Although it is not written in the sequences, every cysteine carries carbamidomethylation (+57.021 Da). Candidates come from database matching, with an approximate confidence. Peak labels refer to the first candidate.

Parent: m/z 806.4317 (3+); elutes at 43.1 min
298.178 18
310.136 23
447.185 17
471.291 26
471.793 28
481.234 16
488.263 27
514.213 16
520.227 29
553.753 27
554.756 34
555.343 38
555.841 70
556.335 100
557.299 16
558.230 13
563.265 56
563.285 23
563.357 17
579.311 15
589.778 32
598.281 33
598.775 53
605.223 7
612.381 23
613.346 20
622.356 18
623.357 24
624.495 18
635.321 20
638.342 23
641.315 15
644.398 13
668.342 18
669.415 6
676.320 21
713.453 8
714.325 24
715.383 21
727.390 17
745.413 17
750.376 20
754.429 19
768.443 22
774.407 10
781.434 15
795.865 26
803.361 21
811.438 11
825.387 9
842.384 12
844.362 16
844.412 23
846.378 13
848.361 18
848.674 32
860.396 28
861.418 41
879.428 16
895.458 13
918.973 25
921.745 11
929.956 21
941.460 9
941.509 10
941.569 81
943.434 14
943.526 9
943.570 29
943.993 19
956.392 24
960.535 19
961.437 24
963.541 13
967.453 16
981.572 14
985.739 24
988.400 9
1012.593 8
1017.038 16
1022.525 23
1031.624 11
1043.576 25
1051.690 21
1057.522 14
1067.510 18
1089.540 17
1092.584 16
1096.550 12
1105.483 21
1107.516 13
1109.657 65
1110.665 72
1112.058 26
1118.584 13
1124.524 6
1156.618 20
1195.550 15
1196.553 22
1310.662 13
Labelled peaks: 644.40 [y6], 941.57 [y9 +PIS], 471.29 [y9^2], 1012.59 [y10 +A], 1109.66 [y11 +P], 943.53 [y18^2], 860.40 [b8], 961.44 [b9 +T], 1124.52 [b10 +Y], 1195.55 [b11 +A], 514.21 [b5-H2O], 714.33 [b7-H2O], 842.38 [b8-H2O], 943.43 [b9-H2O], 471.79 [y9^2 iso1], 1110.67 [y11 iso1], 1196.55 [b11 iso1]
Rank 1: VESSESLQTYAIPAPISGVIVEK
Probability correct: 90%
Modifications: none
Chemical formula: C108H177N25O37
Calculated monoisotopic mass: 2416.2737 Da
Mass error: -0.2 ppm
Matched intensity: 21%
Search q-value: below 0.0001
Protein: Cobalt-zinc-cadmium resistance protein czcB (CCNA_02472, A0A0H3CAR0)
Position in protein: 222-244
Protein's organism: Caulobacter vibrioides
Precursor neutral mass: 2416.273 Da
Residues whose order the peaks leave open: V1-E5, S6-Q8, P15-S17, G18-K23

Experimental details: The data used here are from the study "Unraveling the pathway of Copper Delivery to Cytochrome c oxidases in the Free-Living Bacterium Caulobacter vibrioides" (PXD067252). Source species: Caulobacter vibrioides NA1000. Experimental condition: strain: NA1000; material: whole cells. Protease used: trypsin. Measured on timsTOF Pro.